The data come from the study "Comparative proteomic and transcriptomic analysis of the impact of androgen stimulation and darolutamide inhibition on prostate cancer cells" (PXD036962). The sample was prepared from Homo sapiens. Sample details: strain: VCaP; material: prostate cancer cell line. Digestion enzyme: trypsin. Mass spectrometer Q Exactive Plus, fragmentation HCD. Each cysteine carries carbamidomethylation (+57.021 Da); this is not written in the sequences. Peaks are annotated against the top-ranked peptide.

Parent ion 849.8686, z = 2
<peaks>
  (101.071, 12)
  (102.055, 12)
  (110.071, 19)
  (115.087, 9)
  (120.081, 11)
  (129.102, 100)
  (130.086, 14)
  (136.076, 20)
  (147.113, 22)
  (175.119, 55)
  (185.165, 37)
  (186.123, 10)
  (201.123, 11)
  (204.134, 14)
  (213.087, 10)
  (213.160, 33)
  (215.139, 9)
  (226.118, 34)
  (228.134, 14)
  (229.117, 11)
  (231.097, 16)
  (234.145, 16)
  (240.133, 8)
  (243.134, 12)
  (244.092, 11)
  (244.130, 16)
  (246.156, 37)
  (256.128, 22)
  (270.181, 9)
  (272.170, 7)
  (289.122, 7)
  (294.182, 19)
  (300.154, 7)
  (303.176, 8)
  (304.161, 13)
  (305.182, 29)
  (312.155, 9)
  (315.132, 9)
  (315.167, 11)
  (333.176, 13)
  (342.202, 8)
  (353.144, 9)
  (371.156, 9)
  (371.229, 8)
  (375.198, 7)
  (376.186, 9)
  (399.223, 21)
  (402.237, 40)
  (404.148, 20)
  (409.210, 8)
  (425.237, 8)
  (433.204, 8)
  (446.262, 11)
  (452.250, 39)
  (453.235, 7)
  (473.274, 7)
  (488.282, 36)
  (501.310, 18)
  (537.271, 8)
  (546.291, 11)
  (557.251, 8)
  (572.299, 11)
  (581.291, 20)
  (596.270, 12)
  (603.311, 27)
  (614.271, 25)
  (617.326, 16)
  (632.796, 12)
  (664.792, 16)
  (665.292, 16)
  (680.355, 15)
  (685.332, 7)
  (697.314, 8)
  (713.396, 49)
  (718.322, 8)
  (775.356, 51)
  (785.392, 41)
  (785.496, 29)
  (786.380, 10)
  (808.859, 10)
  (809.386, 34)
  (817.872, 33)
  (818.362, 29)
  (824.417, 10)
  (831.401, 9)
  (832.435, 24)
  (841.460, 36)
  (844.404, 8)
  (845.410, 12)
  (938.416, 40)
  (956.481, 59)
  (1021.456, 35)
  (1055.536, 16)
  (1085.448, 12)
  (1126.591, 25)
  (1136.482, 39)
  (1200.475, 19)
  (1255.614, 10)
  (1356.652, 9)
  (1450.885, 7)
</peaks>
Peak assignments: 175.119 = y1; 246.156 = y2; 375.198 = y3; 488.282 = y4; 603.311 = y5; 775.356 = y7; 938.416 = y8; 1085.448 = y9; 1200.475 = y10; 664.792 = y11++; 256.128 = b2; 371.156 = b3; 614.271 = b5; 1021.456 = y9-CH4SO; 1136.482 = y10-CH4SO; 632.796 = y11-CH4SO++; 353.144 = b3-H2O; 596.270 = b5-H2O; 697.314 = b6-CH4SO; 228.134 = a2; 817.872 = prec-CH4SO++; 102.055 = imm E; 136.076 = imm Y; 665.292 = y11++ isotope
Peptide matches:
1. [Formyl]-NLDKDM[Oxidation]YGDDLEAR (high, 85%)
PTMs: formylation on the N-terminus and oxidation on M6
Chemical formula: C69H107N19O29S
Calculated mass: 1697.7203 Da
Share of listed intensity explained: 30%
Bonds covered: 11 of 13
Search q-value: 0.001
Species: Homo sapiens
Order not fixed by the main ion series: N1-L2, G8-D9